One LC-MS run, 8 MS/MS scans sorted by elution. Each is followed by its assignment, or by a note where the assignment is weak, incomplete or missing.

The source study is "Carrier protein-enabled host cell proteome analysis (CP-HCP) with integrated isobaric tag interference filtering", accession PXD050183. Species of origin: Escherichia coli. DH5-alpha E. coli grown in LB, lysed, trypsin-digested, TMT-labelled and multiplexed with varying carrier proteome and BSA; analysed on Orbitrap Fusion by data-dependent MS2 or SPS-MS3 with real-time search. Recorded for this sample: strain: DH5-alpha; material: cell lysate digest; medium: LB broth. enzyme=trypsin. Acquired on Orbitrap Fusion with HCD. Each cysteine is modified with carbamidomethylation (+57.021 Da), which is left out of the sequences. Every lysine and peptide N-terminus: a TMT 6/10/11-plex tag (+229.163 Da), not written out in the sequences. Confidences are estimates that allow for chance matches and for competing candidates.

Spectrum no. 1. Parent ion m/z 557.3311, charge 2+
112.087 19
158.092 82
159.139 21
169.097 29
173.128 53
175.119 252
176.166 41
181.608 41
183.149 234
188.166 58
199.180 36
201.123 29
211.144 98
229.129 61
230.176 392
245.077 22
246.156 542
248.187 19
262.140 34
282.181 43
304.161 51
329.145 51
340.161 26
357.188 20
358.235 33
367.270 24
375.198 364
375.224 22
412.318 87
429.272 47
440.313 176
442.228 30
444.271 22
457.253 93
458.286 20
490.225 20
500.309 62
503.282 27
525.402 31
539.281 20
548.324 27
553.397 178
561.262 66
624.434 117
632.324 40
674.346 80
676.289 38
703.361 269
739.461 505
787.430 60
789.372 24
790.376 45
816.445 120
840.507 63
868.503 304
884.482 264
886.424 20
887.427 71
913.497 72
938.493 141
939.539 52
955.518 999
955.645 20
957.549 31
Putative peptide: unassigned

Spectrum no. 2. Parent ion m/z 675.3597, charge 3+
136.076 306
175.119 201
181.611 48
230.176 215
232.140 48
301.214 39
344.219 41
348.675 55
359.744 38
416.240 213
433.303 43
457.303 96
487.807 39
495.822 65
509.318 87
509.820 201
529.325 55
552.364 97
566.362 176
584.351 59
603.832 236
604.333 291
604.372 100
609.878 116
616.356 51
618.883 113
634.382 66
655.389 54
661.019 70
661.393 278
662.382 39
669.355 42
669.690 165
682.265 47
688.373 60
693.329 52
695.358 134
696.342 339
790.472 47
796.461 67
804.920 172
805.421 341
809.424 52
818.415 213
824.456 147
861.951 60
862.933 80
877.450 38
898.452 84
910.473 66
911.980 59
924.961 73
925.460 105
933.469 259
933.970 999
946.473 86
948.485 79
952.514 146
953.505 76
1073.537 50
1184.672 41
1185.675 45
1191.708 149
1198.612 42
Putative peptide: NIFGYQYTIPTHQGR, secure
Chemical formula: C90[13C]4H139N24[15N]O25; Intensity explained: 24%
Peak assignments: 136.076 imm Y; 175.119 y(1); 232.140 y(2); 344.219 b(1); 457.303 b(2); 604.372 b(3); 661.393 b(4); 669.355 p-H2O^3; 669.690 p-NH3^3; 695.358 y(6); 796.461 a(5); 824.456 b(5); 925.460 b(14)^2; 952.514 b(6); 1198.612 b(8)-H2O

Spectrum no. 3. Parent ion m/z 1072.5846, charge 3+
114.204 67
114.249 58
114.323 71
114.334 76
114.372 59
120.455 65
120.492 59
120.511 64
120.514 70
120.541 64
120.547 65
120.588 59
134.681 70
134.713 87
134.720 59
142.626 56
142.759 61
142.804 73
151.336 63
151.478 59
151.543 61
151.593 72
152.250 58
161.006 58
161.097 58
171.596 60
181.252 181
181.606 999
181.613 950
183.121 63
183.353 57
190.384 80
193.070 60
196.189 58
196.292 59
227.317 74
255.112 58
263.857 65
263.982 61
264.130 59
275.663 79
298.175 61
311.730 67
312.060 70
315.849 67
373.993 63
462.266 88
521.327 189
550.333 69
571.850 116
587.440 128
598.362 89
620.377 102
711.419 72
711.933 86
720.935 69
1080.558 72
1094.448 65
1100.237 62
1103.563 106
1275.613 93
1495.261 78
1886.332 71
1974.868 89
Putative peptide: unknown

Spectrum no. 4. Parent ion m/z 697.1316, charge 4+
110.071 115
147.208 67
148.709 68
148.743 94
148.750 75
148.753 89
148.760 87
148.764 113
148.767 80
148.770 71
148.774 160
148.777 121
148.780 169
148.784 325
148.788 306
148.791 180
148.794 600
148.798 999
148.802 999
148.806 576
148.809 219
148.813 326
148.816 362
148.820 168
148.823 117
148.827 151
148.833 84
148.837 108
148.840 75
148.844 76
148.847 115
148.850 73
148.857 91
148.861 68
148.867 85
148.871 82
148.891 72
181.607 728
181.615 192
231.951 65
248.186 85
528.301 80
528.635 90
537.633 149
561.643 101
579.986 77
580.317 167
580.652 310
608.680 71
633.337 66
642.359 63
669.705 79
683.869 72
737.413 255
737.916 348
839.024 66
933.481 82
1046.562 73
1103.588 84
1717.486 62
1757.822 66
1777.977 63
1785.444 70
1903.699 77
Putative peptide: no peptide assigned

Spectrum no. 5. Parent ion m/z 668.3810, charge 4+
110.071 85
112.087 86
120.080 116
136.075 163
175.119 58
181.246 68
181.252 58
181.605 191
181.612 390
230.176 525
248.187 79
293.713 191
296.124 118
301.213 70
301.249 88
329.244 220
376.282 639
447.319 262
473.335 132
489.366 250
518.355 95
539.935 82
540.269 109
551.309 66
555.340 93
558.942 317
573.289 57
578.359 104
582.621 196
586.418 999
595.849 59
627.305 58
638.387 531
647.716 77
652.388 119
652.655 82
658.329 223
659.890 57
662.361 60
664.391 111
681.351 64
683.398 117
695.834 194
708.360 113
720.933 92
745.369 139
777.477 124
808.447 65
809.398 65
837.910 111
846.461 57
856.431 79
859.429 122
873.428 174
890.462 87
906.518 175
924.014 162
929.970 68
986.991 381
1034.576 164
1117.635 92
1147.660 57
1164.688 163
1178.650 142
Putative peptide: unassigned

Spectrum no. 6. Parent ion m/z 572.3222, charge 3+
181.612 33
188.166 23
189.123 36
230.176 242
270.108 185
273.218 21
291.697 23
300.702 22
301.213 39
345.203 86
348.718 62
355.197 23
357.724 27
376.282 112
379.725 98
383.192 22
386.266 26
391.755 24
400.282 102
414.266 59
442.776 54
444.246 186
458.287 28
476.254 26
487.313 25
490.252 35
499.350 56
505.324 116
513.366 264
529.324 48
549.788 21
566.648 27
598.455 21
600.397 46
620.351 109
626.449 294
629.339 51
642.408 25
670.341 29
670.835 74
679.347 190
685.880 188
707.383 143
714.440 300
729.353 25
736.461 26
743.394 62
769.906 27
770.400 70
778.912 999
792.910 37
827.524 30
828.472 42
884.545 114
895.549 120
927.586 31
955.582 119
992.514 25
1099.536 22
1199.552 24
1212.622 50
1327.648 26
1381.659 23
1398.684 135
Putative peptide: none found

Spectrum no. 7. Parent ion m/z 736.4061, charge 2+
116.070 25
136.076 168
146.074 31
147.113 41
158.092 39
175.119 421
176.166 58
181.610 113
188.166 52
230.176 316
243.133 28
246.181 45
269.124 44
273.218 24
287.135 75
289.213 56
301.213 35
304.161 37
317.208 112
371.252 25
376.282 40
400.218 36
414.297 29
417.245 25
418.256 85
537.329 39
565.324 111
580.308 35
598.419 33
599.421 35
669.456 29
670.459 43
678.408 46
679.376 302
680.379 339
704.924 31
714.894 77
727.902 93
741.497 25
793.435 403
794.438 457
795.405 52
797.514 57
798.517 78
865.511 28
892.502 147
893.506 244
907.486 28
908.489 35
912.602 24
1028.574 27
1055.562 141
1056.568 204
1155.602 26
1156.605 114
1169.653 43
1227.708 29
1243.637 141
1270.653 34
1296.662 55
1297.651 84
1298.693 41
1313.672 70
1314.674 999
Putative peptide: unassigned

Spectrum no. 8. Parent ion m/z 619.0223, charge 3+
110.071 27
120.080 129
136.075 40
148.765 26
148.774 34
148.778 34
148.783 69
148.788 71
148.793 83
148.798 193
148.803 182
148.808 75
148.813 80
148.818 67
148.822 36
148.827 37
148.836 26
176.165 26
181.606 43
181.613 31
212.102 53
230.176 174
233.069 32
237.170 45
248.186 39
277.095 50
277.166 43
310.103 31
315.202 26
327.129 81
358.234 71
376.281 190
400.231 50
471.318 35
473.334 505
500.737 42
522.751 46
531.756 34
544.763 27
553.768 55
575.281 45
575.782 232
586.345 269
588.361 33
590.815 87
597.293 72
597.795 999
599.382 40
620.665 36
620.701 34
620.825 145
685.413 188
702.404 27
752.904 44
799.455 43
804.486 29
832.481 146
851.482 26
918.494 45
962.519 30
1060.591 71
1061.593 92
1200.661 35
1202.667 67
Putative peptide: unassigned